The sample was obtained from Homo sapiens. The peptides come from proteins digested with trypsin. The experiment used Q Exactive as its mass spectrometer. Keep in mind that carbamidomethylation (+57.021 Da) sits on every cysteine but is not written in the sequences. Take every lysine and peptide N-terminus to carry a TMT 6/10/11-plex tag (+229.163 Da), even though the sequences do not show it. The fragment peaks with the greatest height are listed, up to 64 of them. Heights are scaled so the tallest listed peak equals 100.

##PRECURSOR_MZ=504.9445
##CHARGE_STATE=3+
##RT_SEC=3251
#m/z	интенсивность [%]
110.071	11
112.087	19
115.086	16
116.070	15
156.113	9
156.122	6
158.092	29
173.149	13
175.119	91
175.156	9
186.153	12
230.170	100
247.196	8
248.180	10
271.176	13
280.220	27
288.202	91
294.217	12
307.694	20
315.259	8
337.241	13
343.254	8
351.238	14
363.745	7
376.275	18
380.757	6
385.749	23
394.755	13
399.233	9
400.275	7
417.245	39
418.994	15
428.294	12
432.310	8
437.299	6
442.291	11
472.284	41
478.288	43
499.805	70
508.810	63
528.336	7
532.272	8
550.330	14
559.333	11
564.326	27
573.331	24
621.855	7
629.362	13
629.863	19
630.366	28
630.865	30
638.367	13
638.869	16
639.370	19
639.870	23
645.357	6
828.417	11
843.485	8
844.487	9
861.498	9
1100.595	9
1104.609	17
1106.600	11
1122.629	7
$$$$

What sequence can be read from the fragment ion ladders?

Converting the precursor at m/z 504.9445 (3+) to neutral mass gives 1511.812 Da.

y ions in order from the C-terminus, measured from water plus a proton (19.018):
y1 175.119: +156.101 = R
y2 288.202: +113.083 = L/I
y3 417.245: +129.043 = E
y4 532.272: +115.027 = D
y5 645.357: +113.085 = L/I
From the last y ion to the whole peptide (MH+): 867.46 = a gap of unknown composition

These steps get as far as {867.46}LDELR, leaving the gaps open. Mass does not tell L from I, so L stands for either.

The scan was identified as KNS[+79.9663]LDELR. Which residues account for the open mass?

867.46 = [+229.1629]-K[+229.1629]NS[+79.9663] (calculated 867.462)
Total: 1511.811 Da calculated, 1511.812 Da from the precursor.

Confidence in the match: 99%
Ion assignments: {"cleaved tag": 230.170, "y1": 175.119, "y2": 288.202, "b5-H3PO4^2": 499.805, "precursor-H3PO4^3": 472.284, "y3": 417.245, "y1-NH3": 158.092, "b6-H3PO4^2": 564.326, "b3-H3PO4^2": 385.749, "imm(R-NH3)": 112.087, "b2^2": 351.238, "y2-NH3": 271.176, "b1^2": 294.217, "y7-H3PO4": 828.417, "b4-H3PO4^2": 442.291, "y3-H2O": 399.233, "y4": 532.272, "y5": 645.357}